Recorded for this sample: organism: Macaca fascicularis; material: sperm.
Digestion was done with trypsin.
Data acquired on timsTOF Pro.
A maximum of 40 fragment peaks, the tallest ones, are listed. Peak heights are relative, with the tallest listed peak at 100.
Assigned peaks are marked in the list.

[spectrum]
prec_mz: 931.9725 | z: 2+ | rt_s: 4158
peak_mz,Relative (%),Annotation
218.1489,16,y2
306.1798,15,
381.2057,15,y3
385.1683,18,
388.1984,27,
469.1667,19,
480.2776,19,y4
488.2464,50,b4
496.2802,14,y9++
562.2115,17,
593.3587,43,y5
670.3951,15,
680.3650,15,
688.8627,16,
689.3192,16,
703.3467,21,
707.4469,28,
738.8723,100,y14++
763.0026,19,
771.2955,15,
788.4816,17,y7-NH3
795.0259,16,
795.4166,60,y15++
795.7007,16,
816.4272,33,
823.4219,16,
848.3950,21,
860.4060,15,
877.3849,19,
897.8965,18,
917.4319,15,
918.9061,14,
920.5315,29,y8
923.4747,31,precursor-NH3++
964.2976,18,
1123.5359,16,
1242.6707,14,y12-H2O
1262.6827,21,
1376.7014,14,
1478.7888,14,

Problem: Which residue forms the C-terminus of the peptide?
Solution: That is lysine (K).

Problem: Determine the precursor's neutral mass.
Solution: 1861.930 Da, i.e. (m/z − 1.00728) × 2.

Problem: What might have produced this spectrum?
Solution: SWITN(deam)GPDADVLIVYAK (0.90)

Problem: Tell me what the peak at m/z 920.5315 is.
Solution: Ion: y8. m/z: 920.5315. Corresponds to the last 8 residues (DVLIVYAK), charge 1+.